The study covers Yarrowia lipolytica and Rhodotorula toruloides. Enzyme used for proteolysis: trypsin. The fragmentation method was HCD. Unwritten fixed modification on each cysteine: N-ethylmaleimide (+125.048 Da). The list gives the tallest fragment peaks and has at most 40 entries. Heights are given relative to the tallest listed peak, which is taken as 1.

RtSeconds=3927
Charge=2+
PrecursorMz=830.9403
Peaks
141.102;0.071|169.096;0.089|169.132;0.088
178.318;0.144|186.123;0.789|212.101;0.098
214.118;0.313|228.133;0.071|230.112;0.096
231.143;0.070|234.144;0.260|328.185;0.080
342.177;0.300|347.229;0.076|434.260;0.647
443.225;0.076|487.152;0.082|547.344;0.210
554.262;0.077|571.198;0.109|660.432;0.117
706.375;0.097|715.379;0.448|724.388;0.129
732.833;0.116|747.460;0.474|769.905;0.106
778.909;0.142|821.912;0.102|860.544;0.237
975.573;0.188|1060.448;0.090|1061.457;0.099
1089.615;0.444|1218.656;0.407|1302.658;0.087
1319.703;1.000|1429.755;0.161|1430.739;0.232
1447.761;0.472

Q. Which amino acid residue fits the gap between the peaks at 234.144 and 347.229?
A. The residue matching the gap of 113.085 is leucine or isoleucine (L/I), residue mass 113.084.

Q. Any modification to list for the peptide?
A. No modification to report.

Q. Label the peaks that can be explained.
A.
186.123	a2
212.101	int. QT-H2O
214.118	b2
228.133	int. VQ
230.112	int. QT
234.144	y2
342.177	b3
347.229	y3
434.260	y4
443.225	b4
547.344	y5
554.262	b5-H2O
660.432	y6
715.379	y13-H2O(2+)
724.388	y13(2+)
747.460	y7
860.544	y8
975.573	y9
1089.615	y10
1218.656	y11
1319.703	y12
1429.755	y13-H2O
1430.739	y13-NH3
1447.761	y13

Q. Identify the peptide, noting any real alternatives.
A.
  NVQTENDISLISLSK, probability 99%